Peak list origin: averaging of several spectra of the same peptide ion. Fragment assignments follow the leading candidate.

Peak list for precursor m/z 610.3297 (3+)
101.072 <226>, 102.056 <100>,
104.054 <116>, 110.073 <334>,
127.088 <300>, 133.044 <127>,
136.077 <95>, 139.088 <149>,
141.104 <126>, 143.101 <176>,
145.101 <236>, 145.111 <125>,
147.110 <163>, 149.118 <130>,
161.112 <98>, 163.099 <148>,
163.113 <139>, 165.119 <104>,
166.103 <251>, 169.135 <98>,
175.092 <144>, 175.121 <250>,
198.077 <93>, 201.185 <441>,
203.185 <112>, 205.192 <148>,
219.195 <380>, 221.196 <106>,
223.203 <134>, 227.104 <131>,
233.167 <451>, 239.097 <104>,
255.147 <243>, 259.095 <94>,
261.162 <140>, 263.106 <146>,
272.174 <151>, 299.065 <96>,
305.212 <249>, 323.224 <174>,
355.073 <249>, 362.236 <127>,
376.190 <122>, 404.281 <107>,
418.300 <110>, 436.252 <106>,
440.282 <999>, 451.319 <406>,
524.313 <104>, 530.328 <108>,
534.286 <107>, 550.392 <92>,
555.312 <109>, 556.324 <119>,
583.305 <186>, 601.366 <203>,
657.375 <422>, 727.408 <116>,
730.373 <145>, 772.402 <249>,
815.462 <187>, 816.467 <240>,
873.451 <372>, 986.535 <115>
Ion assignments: y1 +R 175.121, y2 +P 272.174, y5 +GNL 556.324, y6 +T 657.375, y7 +D 772.402, y8 +T 873.451, y9 +L 986.535, b1 +[+304.2054]-L 418.300, y2-NH3 255.147, Y immonium 136.077, intact tag 305.212
Assignment: [+304.2054]-LFDYLTDTGNLPR
Confidence: firm
Alternative assignments: none found
PTMs: an iTRAQ 8-plex tag on the N-terminus
Calculated mass: 1827.9674 Da
Matched intensity: 20%
Bond coverage: 8 of 12
From protein: Bacterial non-heme ferritin (ftnA, P0A998)
Location: 57-69
Organism: Escherichia coli

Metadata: Sample organism: Escherichia coli. Fragmentation used: HCD.